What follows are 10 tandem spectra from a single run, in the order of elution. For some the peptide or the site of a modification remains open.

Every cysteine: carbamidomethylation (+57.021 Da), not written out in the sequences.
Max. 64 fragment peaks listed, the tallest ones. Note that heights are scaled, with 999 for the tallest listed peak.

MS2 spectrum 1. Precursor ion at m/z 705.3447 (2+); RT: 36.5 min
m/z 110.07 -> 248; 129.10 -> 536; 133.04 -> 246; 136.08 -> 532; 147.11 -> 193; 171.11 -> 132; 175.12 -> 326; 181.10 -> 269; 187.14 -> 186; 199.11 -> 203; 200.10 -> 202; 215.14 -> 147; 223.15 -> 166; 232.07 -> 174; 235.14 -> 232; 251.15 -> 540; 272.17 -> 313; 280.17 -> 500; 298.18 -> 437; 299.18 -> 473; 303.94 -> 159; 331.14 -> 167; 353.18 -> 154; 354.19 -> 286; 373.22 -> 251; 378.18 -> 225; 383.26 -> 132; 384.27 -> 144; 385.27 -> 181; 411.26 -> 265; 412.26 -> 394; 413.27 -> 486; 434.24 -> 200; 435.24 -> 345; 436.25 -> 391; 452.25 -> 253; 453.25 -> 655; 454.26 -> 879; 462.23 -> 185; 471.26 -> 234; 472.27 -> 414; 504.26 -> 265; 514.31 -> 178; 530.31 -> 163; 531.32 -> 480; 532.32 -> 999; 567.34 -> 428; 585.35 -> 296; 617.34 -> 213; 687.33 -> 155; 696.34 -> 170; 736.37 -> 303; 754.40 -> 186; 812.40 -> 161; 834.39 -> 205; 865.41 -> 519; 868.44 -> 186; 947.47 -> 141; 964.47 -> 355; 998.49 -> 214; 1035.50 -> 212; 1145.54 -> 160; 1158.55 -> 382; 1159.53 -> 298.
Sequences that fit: {"LTCAVESSALCAK": "90%"}
Molecular formula: C57H100N16O21S2
Monoisotopic mass: 1408.6690 Da
Labelled peaks: 129.10 is y1-H2O; 133.04 is imm(C(cam)); 147.11 is y1; 187.14 is a2; 215.14 is b2; 378.18 is y3; 696.34 is parent-H2O(2+); 736.37 is y7; 865.41 is y8; 964.47 is y9; 1035.50 is y10

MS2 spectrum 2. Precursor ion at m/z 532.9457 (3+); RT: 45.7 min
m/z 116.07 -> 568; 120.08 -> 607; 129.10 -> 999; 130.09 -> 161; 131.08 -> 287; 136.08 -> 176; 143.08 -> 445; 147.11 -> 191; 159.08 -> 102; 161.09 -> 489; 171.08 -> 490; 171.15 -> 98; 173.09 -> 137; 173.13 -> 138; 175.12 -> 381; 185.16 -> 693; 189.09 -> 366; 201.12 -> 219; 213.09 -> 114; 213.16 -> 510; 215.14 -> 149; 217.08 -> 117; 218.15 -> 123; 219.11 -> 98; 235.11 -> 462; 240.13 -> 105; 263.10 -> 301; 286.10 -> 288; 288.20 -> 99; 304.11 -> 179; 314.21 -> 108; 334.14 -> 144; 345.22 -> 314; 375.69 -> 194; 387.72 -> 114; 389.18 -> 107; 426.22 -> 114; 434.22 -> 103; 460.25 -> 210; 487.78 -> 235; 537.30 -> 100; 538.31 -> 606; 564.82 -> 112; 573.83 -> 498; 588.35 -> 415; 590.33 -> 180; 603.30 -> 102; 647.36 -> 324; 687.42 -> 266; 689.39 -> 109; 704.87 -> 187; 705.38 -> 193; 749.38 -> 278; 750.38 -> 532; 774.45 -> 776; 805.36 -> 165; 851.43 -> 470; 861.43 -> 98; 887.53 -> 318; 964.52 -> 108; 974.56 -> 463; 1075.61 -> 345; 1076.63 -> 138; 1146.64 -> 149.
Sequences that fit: {"STDFATSLSVKDAVR": "99%"}
Molecular formula: C68H113N19O25
Monoisotopic mass: 1595.8155 Da
Labelled peaks: 120.08 is imm(F); 161.09 is a2; 171.08 is b2-H2O; 173.09 is AT internal; 173.13 is SL-CO internal; 175.12 is y1; 189.09 is b2; 201.12 is SL internal; 217.08 is TD internal; 219.11 is FA internal; 235.11 is DF-CO internal; 263.10 is DF internal; 286.10 is b3-H2O; 304.11 is b3; 334.14 is DFA internal; 345.22 is y3; 387.72 is y7(2+); 460.25 is y4; 487.78 is y9(2+); 538.31 is y10(2+); 564.82 is y11-H2O(2+); 573.83 is y11(2+); 588.35 is y5; 647.36 is y12(2+); 687.42 is y6; 704.87 is y13(2+); 774.45 is y7; 805.36 is b8-H2O; 887.53 is y8; 974.56 is y9; 1075.61 is y10; 1146.64 is y11

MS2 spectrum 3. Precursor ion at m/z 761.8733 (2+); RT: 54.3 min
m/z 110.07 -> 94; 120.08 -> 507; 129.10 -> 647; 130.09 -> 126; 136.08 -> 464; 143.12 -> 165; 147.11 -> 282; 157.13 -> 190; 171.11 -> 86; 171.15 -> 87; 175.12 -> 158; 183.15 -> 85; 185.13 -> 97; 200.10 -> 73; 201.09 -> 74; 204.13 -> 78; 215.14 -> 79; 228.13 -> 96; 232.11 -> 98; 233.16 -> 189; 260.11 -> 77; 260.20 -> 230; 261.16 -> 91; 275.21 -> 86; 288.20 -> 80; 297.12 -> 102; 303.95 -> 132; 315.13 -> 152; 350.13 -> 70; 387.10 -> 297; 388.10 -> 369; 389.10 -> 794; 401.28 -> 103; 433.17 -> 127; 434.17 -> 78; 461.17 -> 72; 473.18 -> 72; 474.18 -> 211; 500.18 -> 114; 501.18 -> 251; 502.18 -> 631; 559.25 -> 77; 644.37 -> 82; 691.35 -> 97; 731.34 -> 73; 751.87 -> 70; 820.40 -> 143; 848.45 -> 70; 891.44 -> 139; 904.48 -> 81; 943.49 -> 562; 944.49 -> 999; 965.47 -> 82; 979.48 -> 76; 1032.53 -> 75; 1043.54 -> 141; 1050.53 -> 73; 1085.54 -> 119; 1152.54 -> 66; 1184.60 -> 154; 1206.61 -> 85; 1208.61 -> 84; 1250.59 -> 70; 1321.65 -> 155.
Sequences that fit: unidentified

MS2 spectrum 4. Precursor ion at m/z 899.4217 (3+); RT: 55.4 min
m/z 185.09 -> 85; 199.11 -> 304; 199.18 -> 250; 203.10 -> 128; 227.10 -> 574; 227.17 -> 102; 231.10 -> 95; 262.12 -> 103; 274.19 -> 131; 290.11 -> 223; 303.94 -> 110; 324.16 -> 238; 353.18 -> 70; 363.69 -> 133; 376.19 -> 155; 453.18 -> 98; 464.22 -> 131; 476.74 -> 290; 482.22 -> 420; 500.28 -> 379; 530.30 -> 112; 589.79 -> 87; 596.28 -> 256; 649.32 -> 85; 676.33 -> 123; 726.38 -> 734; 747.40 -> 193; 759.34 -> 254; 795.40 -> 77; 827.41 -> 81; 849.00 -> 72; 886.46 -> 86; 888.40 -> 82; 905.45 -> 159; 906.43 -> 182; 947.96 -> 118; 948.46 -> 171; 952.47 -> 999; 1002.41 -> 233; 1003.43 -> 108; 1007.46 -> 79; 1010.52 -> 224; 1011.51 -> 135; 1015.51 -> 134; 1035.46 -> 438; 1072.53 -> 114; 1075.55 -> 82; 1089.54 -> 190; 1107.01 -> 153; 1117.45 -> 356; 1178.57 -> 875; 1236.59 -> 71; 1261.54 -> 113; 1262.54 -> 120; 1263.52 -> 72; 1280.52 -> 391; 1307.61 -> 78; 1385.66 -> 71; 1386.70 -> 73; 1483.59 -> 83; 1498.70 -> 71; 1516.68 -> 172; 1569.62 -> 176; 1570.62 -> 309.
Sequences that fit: no reliable match

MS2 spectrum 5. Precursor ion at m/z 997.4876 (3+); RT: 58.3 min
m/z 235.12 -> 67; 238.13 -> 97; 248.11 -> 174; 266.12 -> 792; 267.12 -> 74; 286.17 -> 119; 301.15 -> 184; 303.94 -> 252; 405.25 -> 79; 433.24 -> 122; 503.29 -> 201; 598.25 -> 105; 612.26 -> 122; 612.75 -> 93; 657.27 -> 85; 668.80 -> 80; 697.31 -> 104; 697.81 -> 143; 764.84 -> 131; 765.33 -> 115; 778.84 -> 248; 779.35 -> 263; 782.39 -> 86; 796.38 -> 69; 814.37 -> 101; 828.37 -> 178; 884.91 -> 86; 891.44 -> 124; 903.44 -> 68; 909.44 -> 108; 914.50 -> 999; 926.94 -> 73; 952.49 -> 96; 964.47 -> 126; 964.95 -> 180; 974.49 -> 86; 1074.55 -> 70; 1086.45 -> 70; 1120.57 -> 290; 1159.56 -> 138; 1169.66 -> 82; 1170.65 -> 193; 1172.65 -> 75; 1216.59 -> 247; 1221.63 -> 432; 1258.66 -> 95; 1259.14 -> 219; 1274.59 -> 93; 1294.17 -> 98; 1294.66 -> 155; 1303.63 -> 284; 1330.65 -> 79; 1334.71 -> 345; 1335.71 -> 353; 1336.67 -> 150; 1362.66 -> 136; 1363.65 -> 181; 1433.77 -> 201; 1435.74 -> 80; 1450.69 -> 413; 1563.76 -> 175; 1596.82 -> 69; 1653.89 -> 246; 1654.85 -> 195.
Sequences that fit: unknown

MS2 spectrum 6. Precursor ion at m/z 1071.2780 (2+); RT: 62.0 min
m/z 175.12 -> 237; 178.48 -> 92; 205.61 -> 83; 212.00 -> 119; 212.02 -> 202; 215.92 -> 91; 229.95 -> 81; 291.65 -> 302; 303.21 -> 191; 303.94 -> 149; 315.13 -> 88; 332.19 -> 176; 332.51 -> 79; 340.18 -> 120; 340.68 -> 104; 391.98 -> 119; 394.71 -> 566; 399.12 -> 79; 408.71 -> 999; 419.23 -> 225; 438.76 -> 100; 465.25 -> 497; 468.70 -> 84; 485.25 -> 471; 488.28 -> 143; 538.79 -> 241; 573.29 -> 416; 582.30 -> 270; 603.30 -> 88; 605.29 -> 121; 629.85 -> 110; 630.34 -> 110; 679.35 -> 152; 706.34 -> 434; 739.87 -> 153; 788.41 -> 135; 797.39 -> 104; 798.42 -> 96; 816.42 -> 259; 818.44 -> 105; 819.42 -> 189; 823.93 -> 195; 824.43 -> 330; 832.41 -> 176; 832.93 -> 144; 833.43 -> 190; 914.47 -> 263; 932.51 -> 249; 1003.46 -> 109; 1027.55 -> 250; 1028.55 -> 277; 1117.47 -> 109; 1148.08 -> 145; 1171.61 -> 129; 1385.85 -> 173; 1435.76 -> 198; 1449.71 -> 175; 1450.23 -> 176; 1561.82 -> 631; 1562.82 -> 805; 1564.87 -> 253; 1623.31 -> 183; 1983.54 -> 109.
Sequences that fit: no reliable match

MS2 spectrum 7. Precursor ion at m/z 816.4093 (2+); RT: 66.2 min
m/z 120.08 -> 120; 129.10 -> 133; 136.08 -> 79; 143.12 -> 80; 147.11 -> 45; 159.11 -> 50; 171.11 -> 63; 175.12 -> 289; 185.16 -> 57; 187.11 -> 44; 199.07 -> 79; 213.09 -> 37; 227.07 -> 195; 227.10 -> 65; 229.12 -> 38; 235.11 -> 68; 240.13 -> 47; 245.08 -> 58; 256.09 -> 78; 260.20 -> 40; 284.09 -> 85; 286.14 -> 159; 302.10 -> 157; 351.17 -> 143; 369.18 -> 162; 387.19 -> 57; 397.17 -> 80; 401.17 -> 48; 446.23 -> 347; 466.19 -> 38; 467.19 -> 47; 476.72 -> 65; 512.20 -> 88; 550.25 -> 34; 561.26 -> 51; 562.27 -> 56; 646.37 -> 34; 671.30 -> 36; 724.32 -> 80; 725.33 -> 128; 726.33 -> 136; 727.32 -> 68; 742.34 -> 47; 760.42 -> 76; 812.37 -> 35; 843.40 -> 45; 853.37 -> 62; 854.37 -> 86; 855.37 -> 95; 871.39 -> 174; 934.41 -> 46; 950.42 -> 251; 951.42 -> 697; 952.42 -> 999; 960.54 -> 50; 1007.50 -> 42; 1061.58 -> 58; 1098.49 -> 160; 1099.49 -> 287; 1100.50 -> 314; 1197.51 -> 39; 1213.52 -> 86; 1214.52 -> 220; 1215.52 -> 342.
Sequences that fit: not identified

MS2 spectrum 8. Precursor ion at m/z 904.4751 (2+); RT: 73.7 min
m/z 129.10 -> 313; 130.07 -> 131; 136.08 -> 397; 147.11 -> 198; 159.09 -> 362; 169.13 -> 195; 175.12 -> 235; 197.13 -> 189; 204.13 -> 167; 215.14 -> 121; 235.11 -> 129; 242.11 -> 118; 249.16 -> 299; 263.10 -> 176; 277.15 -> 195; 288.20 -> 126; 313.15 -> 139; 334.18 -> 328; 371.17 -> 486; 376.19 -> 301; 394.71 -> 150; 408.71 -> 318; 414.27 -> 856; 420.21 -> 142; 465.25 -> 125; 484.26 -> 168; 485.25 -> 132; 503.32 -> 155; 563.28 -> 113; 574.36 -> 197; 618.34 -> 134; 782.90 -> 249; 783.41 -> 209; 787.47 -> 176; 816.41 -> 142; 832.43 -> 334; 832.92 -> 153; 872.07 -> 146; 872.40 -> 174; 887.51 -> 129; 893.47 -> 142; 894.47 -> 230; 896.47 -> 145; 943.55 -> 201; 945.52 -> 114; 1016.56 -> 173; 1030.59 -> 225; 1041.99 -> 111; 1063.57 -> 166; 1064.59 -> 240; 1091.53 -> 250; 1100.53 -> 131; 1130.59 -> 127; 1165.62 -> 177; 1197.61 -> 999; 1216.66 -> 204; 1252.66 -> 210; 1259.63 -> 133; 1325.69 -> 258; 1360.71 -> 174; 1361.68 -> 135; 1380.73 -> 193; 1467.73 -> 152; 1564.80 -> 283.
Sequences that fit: {"YLGLTEDQGLVVVDASK selected as M+1": "90%"}
Molecular formula: C80H131N19O28
Monoisotopic mass: 1805.9411 Da
Labelled peaks: 129.10 is y1-H2O; 136.08 is imm(Y); 147.11 is y1; 249.16 is a2; 277.15 is b2; 334.18 is b3; 420.21 is y4; 618.34 is y6; 887.51 is y9; 1130.59 is y11

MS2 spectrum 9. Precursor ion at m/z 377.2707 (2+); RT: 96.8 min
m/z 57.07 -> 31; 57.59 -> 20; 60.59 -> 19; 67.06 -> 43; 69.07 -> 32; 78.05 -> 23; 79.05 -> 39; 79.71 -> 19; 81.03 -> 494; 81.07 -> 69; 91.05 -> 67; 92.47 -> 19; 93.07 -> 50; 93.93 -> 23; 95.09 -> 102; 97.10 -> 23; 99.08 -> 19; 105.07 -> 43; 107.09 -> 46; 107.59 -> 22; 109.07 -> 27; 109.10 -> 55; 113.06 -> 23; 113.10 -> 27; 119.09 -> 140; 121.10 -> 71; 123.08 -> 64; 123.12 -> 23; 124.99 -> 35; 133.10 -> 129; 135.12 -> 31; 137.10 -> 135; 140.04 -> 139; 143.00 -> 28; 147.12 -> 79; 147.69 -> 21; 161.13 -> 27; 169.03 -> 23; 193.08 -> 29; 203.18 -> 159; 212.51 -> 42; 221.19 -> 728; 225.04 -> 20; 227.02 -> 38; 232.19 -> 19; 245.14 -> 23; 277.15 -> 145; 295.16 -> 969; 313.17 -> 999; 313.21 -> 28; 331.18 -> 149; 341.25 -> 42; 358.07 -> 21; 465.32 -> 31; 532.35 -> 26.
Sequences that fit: no reliable match

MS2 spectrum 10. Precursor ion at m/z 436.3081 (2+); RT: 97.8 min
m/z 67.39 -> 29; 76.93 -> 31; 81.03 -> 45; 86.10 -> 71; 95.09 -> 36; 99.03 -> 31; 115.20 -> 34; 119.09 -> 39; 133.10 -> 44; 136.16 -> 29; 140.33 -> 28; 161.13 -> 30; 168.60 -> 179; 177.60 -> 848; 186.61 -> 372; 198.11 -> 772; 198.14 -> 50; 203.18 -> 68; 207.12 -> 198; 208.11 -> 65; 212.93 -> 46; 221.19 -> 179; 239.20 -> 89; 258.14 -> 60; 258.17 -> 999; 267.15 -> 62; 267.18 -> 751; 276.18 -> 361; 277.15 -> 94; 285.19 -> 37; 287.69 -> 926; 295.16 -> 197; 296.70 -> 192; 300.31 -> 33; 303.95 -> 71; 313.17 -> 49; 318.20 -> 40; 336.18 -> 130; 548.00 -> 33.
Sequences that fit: none found

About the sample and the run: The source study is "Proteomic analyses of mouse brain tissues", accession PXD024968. Biological source: Mus musculus. Protease for the digest: trypsin. Which instrument and fragmentation? Q Exactive HF and HCD.